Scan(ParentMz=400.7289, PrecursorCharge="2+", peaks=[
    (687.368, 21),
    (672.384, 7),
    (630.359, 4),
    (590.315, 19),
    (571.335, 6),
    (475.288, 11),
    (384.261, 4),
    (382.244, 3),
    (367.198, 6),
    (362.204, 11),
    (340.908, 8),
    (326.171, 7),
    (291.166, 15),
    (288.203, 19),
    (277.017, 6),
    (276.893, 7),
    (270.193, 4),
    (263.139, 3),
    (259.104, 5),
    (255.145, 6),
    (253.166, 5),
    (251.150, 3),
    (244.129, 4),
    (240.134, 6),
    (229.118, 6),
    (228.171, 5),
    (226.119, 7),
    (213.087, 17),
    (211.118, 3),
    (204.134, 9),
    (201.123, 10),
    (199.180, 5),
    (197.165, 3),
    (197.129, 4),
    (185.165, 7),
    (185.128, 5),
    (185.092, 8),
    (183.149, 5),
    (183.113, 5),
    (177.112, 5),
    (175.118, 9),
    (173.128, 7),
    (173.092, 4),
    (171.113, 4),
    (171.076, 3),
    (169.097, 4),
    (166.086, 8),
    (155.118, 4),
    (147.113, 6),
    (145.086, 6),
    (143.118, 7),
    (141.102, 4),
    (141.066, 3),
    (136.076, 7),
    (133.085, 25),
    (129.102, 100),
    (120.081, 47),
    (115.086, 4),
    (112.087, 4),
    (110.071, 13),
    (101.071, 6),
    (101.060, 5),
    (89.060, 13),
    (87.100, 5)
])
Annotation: 147.113 is y1 +K; 204.134 is y2 +G; 291.166 is y3 +S; 362.204 is y4 +A; 475.288 is y5 +L; 590.315 is y6 +D; 687.368 is y7 +P; 326.171 is b3 +IPD; 129.102 is y1-H2O; 173.092 is y4-NH3²⁺; 183.149 is a2
Rank 1: IPDLASGK
ID confidence: 99%
Calculated mass: 799.4440 Da
Precursor mass error: -0.9 ppm
Explained intensity: 35%
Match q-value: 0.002
Measured neutral mass: 799.443 Da
Termini: one end was not made by the enzyme
Order not fixed by the main ion series: none

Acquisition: Species of origin: Caenorhabditis elegans. The enzyme used for digestion was chymotrypsin.